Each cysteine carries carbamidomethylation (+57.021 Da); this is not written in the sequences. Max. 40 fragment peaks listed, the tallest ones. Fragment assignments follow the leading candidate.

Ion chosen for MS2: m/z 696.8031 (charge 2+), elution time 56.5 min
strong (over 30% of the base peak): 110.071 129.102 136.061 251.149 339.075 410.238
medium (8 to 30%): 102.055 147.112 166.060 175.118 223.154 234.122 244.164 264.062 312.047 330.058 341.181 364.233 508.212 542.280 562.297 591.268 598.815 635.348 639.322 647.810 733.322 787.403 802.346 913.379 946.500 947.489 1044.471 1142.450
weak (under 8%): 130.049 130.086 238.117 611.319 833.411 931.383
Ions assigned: 147.112 is y1; 244.164 is y2; 508.212 is y4; 733.322 is y6; 1142.450 is y9; 251.149 is b2; 364.233 is b3; 129.102 is y1-H2O; 130.086 is y1-NH3; 410.238 is y4-H3PO4; 635.348 is y6-H3PO4; 802.346 is y7-H3PO4; 931.383 is y8-H3PO4; 1044.471 is y9-H3PO4; 591.268 is y10-H3PO4++; 562.297 is b5-H3PO4; 787.403 is b7-H3PO4; 223.154 is a2; 647.810 is precursor-H3PO4++; 102.055 is imm(E); 110.071 is imm(H)
Plausible peptides:
  LHLES[Phospho]PQPS[Phospho]PK 99%
Chemical formula: C55H91N15O23P2 | Precursor mass error: +2.1 ppm | Matched intensity: 61% | Cleavages seen: 6 of 10 | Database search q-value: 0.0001 | Source protein: Cdc42 effector protein 2 (Cdc42ep2, Q5PQP4) | Taxon: Rattus norvegicus | Observed mass: 1391.592 Da

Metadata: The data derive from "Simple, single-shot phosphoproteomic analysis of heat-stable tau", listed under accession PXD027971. Species in the dataset: Macaca mulatta and Rattus norvegicus. The proteins underwent trypsin digestion. For these measurements the instrument was Q Exactive.